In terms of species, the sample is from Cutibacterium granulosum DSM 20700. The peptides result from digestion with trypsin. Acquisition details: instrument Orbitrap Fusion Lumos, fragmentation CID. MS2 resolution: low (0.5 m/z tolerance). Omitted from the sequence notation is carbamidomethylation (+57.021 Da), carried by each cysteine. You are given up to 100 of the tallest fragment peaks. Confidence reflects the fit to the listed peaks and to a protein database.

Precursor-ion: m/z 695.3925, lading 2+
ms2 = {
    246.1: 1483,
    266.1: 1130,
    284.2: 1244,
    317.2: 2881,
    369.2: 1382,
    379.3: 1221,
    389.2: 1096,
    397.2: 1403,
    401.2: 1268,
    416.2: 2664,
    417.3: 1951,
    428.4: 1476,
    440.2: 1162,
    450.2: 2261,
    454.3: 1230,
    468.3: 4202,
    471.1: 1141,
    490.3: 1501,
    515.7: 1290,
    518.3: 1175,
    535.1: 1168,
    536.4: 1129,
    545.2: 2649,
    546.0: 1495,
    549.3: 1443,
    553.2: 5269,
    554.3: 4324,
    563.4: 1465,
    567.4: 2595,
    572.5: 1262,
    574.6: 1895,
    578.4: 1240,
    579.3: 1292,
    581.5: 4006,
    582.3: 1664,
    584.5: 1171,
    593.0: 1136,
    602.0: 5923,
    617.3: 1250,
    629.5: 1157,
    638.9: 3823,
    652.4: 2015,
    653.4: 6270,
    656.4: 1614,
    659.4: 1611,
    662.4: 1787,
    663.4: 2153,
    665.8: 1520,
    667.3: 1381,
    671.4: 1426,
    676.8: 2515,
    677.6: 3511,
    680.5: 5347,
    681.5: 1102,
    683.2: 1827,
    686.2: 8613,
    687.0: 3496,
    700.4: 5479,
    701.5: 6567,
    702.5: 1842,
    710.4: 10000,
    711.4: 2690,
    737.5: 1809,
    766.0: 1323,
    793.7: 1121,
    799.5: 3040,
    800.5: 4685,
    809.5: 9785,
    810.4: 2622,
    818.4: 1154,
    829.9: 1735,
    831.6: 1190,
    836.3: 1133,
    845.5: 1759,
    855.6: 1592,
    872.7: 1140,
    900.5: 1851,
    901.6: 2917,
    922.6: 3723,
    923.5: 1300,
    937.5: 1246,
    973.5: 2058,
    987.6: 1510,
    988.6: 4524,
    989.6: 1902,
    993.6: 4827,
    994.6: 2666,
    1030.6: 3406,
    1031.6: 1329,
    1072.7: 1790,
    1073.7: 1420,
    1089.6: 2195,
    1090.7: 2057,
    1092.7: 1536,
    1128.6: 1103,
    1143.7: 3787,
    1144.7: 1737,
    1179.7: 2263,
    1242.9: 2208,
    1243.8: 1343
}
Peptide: IPSVAIVGYTNAGK (high, 99%)
Modifications: none
Molecular formula: C63H104N16O19
Calculated mass: 1388.7664 Da
Precursor error: +2.9 ppm
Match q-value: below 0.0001
Species: Cutibacterium granulosum
Neutral mass: 1388.770 Da
Residues the ladder does not order: N11-K14
Ion assignments: 389.2: y4, 490.3: y5, 653.4: y6, 710.4: y7, 809.5: y8, 922.6: y9, 993.6: y10, 1092.7: y11, 1179.7: y12, 638.9: y13^2, 397.2: b4, 468.3: b5, 581.5: b6, 680.5: b7, 737.5: b8, 900.5: b9, 379.3: b4-H2O, 563.4: b6-H2O, 662.4: b7-H2O, 686.2: prec-H2O^2, 582.3: b6 isotope, 681.5: b7 isotope, 711.4: y7 isotope, 810.4: y8 isotope, 923.5: y9 isotope, 994.6: y10 isotope